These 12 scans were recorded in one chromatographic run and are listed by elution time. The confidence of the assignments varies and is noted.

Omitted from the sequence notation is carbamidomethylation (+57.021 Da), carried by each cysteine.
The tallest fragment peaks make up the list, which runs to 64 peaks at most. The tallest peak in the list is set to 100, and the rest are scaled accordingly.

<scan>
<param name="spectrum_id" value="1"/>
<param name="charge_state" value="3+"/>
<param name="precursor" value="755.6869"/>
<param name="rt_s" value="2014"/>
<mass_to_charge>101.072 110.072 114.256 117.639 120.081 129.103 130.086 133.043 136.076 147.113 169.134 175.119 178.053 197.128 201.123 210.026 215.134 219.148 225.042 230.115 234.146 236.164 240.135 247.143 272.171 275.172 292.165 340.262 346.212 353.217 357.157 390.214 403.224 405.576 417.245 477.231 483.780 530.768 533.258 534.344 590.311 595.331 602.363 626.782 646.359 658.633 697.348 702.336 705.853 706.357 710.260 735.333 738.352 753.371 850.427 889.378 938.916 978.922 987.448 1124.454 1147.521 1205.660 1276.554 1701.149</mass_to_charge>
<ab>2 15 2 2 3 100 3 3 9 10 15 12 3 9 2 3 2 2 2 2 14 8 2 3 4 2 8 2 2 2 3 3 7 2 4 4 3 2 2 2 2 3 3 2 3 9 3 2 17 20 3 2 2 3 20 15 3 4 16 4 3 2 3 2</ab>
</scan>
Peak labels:
147.113 y1+
234.146 y2+
477.231 y4+
590.311 y5+
753.371 y6+
850.427 y7+
1147.521 y9+
1276.554 y10+
889.378 y14++
938.916 y15++
987.448 y16++
658.633 y16+++
292.165 b2+
129.103 y1-H2O+
130.086 y1-NH3+
230.115 y4-H2O++
978.922 y16-NH3++
357.157 PVC internal
101.072 Imm-Q
110.072 Imm-H
133.043 Imm-C(cam)
136.076 Imm-Y
ID: YKPVCNQVECHPYLNQ[+0.9840]SK (tentative, 60%); alternatively YKPVCNQVECHPYLN[+0.9840]QSK (speculative, 35%)
The peaks do not settle the modification site.

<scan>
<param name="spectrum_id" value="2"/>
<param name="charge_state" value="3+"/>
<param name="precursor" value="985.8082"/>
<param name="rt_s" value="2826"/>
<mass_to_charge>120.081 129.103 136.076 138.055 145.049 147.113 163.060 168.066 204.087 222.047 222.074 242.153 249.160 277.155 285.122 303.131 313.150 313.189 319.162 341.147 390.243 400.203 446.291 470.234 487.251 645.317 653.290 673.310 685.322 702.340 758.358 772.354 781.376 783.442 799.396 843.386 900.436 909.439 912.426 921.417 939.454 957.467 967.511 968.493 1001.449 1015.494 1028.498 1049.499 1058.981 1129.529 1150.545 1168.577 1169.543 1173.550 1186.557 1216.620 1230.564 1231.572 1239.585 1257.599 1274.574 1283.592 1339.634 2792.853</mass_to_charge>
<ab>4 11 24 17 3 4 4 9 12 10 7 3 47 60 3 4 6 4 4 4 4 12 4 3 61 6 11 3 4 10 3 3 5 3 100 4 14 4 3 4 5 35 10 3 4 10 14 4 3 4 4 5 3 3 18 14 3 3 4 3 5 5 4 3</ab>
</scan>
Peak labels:
147.113 y1+
319.162 y3+
487.251 y5+
645.317 y7+
702.340 y8+
799.396 y9+
400.203 y9++
900.436 y10+
957.467 y11+
1028.498 y12+
1129.529 y13+
1186.557 y14+
1257.599 y15+
1239.585 y27++
1339.634 y29++
277.155 b2+
390.243 b3+
129.103 y1-H2O+
685.322 y8-NH3+
781.376 y9-H2O+
939.454 y11-H2O+
470.234 y11-H2O++
1168.577 y14-H2O+
1169.543 y14-NH3+
1049.499 y24-H2O++
1173.550 y26-H2O++
1230.564 y27-H2O++
909.439 b8-NH3+
1274.574 b27-NH3++
249.160 a2+
285.122 SNT-H2O internal
303.131 SNT internal
313.150 GTPG internal
313.189 PSK internal
341.147 PAGD internal
120.081 Imm-F
136.076 Imm-Y
ID: IYISNTFSPSKAEGDSAGTAGTPGGTPAGDK selected as M+1 (good, 90%)

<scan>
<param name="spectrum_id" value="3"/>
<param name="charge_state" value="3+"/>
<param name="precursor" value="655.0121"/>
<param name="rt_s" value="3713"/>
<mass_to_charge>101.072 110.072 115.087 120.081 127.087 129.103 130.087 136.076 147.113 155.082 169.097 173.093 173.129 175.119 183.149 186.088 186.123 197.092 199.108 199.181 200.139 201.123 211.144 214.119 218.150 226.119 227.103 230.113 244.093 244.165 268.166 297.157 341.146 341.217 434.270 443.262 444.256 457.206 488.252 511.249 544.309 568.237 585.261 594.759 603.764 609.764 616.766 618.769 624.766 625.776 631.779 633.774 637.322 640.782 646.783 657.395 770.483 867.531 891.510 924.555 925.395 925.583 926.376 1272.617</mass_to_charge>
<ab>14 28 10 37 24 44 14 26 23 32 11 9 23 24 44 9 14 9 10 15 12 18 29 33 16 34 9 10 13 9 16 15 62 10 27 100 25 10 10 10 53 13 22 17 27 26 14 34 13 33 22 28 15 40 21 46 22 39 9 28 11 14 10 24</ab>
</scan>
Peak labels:
147.113 y1+
218.150 y2+
443.262 y4+
544.309 y5+
657.395 y6+
770.483 y7+
867.531 y8+
434.270 y8++
924.555 y9+
214.119 b2+
457.206 b5+
585.261 b6+
925.395 b10+
129.103 y1-H2O+
130.087 y1-NH3+
200.139 y2-H2O+
201.123 y2-NH3+
197.092 b2-NH3+
568.237 b6-NH3+
186.123 a2+
226.119 PGA internal
244.093 AGD internal
268.166 LGP internal
297.157 PQA internal
341.146 DQP internal
511.249 PGADLG internal
101.072 Imm-Q
ID: VNAGDQPGADLGPLITPQAK selected as M+1 (good, 85%); alternatively VNAGDQ[+0.9840]PGADLGPLITPQAK (speculative, 5%)
Deamidation and a 13C precursor both add about 1 Da.

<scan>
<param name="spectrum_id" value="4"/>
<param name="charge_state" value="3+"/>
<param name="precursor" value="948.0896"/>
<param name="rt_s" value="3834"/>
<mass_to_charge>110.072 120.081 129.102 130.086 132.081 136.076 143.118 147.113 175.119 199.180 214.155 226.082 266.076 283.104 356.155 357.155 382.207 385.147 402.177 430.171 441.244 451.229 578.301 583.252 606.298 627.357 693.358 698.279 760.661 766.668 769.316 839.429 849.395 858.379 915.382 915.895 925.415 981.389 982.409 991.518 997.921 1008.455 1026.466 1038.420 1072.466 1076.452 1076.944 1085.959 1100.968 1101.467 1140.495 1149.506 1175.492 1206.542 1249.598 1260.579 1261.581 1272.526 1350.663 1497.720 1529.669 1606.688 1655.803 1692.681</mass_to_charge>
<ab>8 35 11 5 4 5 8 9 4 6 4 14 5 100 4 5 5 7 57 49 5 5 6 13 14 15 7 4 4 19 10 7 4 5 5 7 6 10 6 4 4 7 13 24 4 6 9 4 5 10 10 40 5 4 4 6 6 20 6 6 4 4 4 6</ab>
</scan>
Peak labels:
147.113 y1+
583.252 y4+
698.279 y5+
769.316 y6+
981.389 y8+
1038.420 y9+
1175.492 y10+
1272.526 y11+
1692.681 y15+
915.382 y16++
1072.466 y20++
1100.968 y21++
1149.506 y22++
129.102 y1-H2O+
130.086 y1-NH3+
1140.495 y22-H2O++
356.155 PGGGS internal
110.072 Imm-H
120.081 Imm-F
1101.467 y21++ iso1
ID: [+42.0106]-QGGFLPGGGSLHSTMTPHGPDADCFEK (firm, 99%)

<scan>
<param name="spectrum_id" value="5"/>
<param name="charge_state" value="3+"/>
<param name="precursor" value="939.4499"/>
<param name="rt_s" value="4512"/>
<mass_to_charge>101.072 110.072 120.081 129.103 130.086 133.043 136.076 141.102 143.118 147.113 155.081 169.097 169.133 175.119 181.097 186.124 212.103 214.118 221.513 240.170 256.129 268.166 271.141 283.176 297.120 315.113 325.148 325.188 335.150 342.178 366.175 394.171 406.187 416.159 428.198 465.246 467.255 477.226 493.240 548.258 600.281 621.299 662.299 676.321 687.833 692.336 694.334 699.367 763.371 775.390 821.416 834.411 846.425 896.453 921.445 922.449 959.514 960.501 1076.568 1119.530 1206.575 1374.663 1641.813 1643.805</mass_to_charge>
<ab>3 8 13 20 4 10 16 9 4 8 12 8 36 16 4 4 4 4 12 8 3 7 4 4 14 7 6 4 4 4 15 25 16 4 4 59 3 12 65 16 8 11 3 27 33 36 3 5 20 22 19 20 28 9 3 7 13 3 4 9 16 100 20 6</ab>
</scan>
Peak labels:
175.119 y1+
335.150 y2+
406.187 y3+
477.226 y4+
548.258 y5+
676.321 y6+
775.390 y7+
846.425 y8+
959.514 y9+
1119.530 y10+
1206.575 y11+
1374.663 y13+
687.833 y13++
1641.813 y16+
821.416 y16++
297.120 b4-H2O+
394.171 b5-H2O+
493.240 b6-H2O+
621.299 b7-H2O+
692.336 b8-H2O+
763.371 b9-H2O+
834.411 b10-H2O+
141.102 PA-CO internal
155.081 GP internal
169.097 PA internal
212.103 GGP internal
214.118 AAA internal
256.129 PAS internal
268.166 PGL internal
271.141 QAA internal
315.113 CPG internal
325.188 PVQ internal
342.178 QAAA internal
416.159 PASC internal
428.198 CPGL internal
600.281 PASCLA internal
101.072 Imm-Q
133.043 Imm-C(cam)
136.076 Imm-Y
ID: Q[+0.9840]AGGPVQAAAYCPGLPASCLAVQAAACR (fair, 80%); alternatively QAGGPVQ[+0.9840]AAAYCPGLPASCLAVQAAACR (speculative, 5%); alternatively another sequence or form (speculative, 15%)
The peaks do not settle the modification site.

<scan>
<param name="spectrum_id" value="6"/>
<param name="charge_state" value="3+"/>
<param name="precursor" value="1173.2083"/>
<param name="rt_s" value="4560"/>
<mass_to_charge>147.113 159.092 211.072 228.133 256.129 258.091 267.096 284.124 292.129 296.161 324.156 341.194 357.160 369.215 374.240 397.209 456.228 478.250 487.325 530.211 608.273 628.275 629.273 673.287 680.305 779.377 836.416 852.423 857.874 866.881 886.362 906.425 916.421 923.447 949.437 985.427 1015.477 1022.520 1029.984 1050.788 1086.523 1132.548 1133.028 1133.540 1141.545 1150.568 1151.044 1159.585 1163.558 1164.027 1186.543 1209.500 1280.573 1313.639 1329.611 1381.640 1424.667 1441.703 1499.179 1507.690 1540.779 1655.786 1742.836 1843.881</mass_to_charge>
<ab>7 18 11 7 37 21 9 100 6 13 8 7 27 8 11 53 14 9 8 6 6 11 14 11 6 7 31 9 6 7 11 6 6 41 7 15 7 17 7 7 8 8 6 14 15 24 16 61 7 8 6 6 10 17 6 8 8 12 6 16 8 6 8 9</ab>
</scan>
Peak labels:
147.113 y1+
341.194 y3+
478.250 y4+
836.416 y7+
923.447 y8+
1022.520 y9+
1150.568 y10+
1313.639 y11+
1441.703 y12+
1540.779 y13+
1655.786 y14+
1742.836 y15+
1843.881 y16+
1015.477 y17++
1329.611 y23++
1507.690 y26++
906.425 y8-NH3+
1132.548 y10-H2O+
1133.540 y10-NH3+
1424.667 y12-NH3+
1499.179 y26-NH3++
357.160 PCV internal
456.228 PCVV internal
628.275 PCVVGD internal
159.092 Imm-W
ID: [+43.0058]-M[+15.9949]EAIPCVVGDEEVWTSDVQYQVSPFNHGHK (good, 90%)

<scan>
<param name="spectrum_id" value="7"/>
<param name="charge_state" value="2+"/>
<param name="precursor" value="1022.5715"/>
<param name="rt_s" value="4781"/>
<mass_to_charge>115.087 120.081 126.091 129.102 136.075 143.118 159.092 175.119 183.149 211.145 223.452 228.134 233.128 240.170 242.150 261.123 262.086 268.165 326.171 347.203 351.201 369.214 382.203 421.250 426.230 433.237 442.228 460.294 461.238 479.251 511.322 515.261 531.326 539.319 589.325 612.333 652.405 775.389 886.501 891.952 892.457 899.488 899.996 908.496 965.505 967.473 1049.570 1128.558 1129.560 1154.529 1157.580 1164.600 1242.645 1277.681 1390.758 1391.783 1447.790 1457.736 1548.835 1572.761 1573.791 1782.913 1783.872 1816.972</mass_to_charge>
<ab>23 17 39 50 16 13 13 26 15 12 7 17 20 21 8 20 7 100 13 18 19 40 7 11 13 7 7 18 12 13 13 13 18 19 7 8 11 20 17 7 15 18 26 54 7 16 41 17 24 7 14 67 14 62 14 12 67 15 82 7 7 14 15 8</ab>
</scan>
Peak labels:
175.119 y1+
347.203 y3+
460.294 y4+
531.326 y5+
886.501 y8+
1049.570 y9+
1164.600 y10+
1277.681 y11+
1390.758 y12+
1447.790 y13+
1548.835 y14+
899.996 b16++
129.102 a1+
136.075 Imm-Y
ID: [+43.0058]-LNPKTGLIDYNQLALTAR (tentative, 50%); alternatively LNPK[+43.0058]TGLIDYNQLALTAR (tentative, 40%)
The peaks do not settle the modification site.

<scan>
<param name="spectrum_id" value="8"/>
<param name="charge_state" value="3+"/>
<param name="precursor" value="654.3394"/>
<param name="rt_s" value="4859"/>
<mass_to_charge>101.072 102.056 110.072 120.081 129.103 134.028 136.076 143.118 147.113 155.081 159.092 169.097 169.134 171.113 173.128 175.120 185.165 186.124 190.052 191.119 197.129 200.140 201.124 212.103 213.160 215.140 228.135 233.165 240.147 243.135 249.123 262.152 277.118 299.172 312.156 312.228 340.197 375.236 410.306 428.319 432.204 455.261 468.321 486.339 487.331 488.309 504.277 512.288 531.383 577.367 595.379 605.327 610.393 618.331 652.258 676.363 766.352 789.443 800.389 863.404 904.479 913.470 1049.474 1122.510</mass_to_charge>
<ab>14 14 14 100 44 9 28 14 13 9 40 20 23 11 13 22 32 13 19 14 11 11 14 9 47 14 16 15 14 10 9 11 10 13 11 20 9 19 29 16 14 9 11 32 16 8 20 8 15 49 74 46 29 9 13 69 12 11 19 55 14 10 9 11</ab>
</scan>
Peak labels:
175.120 y1+
262.152 y2+
375.236 y3+
504.277 y4+
605.327 y5+
676.363 y6+
789.443 y7+
904.479 y8+
213.160 b2+
312.228 b3+
468.321 b5+
185.165 a2+
228.135 GLG internal
102.056 Imm-E
ID: VLVVGLGN[+0.9840]SGCDIATELSR (firm, 98%)

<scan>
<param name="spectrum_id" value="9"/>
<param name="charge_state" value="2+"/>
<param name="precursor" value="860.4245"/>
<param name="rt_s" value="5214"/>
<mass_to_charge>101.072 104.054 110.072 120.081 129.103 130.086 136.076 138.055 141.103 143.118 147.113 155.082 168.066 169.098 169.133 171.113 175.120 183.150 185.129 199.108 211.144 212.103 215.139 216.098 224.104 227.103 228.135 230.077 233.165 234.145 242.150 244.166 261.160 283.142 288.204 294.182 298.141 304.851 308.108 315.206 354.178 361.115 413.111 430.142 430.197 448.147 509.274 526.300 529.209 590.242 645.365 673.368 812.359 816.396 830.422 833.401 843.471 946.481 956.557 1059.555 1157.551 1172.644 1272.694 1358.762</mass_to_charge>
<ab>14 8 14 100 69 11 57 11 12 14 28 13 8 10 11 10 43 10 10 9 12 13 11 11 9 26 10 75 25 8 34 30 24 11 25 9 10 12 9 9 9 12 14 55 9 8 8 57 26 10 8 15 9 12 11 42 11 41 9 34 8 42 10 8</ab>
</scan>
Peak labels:
147.113 y1+
244.166 y2+
315.206 y3+
526.300 y5+
673.368 y6+
833.401 y7+
946.481 y8+
1059.555 y9+
1172.644 y10+
1358.762 y12+
230.077 b2+
361.115 b3+
448.147 b4+
129.103 y1-H2O+
130.086 y1-NH3+
509.274 y5-NH3+
430.142 b4-H2O+
529.209 b5-H2O+
141.103 AP-CO internal
169.098 AP internal
212.103 PN internal
283.142 PNA internal
308.108 CF internal
104.054 Imm-M
120.081 Imm-F
ID: DNMSVILICFPNAPK selected as M+1 (good, 90%)

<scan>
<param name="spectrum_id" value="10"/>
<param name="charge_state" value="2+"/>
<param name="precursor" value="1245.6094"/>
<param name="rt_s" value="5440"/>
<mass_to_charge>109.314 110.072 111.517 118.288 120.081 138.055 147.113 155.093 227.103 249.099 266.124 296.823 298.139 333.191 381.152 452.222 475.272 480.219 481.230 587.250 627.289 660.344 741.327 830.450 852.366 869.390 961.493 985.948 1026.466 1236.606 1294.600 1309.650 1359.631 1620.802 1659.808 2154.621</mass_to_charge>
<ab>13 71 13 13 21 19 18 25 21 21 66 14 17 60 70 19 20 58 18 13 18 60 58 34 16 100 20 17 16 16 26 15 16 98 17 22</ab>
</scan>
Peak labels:
147.113 y1+
333.191 y2+
475.272 y4+
660.344 y6+
830.450 y8+
961.493 y9+
1309.650 y12+
1620.802 y15+
266.124 b2+
381.152 b3+
480.219 b4+
627.289 b5+
741.327 b6+
869.390 b7+
1294.600 b11+
249.099 b2-NH3+
852.366 b7-NH3+
452.222 a4+
1236.606 parent-NH3++
110.072 Imm-H
120.081 Imm-F
ID: HQDVFNQPTLNSFMGLGQAAWK selected as M+1 (good, 90%)

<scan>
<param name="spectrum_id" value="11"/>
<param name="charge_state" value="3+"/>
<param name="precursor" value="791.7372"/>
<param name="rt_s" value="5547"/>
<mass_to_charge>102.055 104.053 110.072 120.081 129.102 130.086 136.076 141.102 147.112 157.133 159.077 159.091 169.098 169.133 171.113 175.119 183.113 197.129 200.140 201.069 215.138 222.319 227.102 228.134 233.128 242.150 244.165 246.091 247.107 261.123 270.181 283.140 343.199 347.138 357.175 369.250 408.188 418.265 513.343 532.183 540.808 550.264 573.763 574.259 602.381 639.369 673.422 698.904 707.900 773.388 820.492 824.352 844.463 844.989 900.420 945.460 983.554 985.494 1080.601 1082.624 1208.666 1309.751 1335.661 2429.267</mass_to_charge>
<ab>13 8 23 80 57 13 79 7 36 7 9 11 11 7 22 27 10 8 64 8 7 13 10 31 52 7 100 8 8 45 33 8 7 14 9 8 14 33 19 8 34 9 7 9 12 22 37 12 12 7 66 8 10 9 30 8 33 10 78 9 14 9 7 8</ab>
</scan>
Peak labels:
147.112 y1+
418.265 y4+
602.381 y6+
673.422 y7+
820.492 y8+
983.554 y9+
1080.601 y10+
540.808 y10++
1208.666 y12+
945.460 y17++
171.113 b2+
270.181 b3+
369.250 b4+
900.420 b9+
129.102 y1-H2O+
130.086 y1-NH3+
513.343 y5-H2O+
141.102 AP-CO internal
159.077 TG internal
169.098 AP internal
233.128 PY-CO internal
261.123 PY internal
343.199 AAIS internal
408.188 PYF internal
550.264 PYFAA internal
102.055 Imm-E
120.081 Imm-F
136.076 Imm-Y
ID: IGVVGGCQEYTGAPYFAAISALK selected as M+1 (good, 90%)

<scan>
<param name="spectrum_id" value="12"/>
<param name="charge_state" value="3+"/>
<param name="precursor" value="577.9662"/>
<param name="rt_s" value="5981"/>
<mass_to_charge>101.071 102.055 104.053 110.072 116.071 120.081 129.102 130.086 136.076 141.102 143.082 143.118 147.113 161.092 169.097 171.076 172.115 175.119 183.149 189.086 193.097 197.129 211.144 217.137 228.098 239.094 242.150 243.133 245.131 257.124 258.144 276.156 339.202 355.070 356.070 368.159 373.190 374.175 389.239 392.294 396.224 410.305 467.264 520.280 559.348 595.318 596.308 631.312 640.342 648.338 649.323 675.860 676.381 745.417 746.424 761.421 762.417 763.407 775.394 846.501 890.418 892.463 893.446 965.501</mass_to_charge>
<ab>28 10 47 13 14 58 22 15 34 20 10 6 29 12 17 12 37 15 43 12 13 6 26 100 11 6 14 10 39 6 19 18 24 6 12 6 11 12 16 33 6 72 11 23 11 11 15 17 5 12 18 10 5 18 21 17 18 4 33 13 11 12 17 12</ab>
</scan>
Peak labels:
147.113 y1+
276.156 y2+
389.239 y3+
520.280 y4+
648.338 y5+
761.421 y6+
892.463 y7+
245.131 b2+
640.342 b6+
129.102 y1-H2O+
130.086 y1-NH3+
258.144 y2-H2O+
631.312 y5-NH3+
217.137 a2+
257.124 QGA internal
339.202 PLQ internal
373.190 MLQ internal
374.175 Q[+0.9840]ML internal
396.224 PLQG internal
467.264 PLQGA internal
101.071 Imm-Q
102.055 Imm-E
104.053 Imm-M
ID: MLPLQGAQ[+0.9840]MLQMLEK (fair, 65%); alternatively MLPLQ[+0.9840]GAQMLQMLEK (speculative, 15%); alternatively MLPLQGAQMLQ[+0.9840]MLEK (speculative, 15%)
The peaks do not settle the modification site.

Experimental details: Sample origin: Homo sapiens. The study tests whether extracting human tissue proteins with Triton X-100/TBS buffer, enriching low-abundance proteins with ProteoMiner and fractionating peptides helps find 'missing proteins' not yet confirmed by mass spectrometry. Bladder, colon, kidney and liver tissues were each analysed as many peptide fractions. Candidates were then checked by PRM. Conditions of this sample: material: liver tissue; method: LC-MS/MS, Q Exactive HF. The protease here was trypsin. The spectra were recorded with HCD fragmentation.